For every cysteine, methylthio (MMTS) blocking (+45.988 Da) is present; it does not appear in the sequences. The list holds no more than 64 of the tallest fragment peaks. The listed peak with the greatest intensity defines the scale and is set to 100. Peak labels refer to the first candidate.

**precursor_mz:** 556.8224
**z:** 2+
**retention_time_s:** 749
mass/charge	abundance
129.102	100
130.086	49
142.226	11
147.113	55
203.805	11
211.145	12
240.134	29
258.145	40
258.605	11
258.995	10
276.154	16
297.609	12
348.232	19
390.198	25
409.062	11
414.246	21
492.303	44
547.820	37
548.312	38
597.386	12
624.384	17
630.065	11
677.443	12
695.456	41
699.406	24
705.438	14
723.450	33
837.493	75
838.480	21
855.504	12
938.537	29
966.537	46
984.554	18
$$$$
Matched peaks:
129.102 → y1-H2O+
130.086 → y1-NH3+
147.113 → y1+
211.145 → int(PL)
240.134 → b2-H2O+
258.145 → b2+
276.154 → y2+
390.198 → y3+
414.246 → b3+
492.303 → y8++
547.820 → p-H2O++
548.312 → p-NH3++
624.384 → b5+
695.456 → a6+
699.406 → y6+
705.438 → b6-H2O+
723.450 → b6+
837.493 → b7+
838.480 → y7-NH3+
855.504 → y7+
938.537 → a8+
966.537 → b8+
Possible sequences: {"EKRPLVNEK": 0.99}
Modified residues: none
Chemical formula: C48H85N15O15
Monoisotopic mass: 1111.6350 Da
Cleavages seen: 7 of 8
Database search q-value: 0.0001
Precursor neutral mass: 1111.630 Da
Order not shown by the fragments: P4-L5

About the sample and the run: Material from Marchantia polymorpha was analysed. enzyme=trypsin. The mass spectrometer used was Orbitrap Exploris 480, with HCD as the fragmentation method.